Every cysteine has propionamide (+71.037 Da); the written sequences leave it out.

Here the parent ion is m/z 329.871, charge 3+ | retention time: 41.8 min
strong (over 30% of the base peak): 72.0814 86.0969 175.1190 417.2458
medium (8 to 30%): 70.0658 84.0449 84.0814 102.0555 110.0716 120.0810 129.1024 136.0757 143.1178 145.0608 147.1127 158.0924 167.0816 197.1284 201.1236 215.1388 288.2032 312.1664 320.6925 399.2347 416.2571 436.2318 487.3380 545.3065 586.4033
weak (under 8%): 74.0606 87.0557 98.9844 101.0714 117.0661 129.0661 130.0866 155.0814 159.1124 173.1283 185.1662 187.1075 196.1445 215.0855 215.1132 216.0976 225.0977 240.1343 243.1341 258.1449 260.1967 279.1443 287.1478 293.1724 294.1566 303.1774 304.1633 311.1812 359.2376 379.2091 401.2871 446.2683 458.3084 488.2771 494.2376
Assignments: y1 +K = 147.1127, y1^2 = 74.0606, y4 +AIR = 487.3380, y5 +V = 586.4033, b2 +SG = 145.0608, b3 +A = 216.0976, y1-H2O = 129.1024, y1-NH3 = 130.0866, a2 = 117.0661, internal ASV-H2O = 240.1343, internal ASV = 258.1449, imm. V = 72.0814, imm. K-NH3 = 84.0814, imm. L/I = 86.0969
Best candidate: SGASVVAIRK
ID confidence: 99%
Alternative assignments: none in contention
Chemical formula: C42H78N14O13; Monoisotopic mass: 986.5873 Da; Explained intensity: 34%; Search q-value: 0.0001; From protein: Heterochromatin protein 1-binding protein 3 (HP1BP3, Q5SSJ5); Residues: 176-185; Species: Homo sapiens; Residues whose order the peaks leave open: S1-G2, S4-V5, A7-R9

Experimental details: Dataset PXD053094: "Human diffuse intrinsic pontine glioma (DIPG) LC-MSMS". The sample derives from Homo sapiens. Experimental condition: material: anti-Flag immunoprecipitate from whole-cell lysate; extract: Flag affinity pull-down, SDS-PAGE gel bands. The enzyme used for digestion was trypsin. Acquisition: HCD on Q Exactive HF.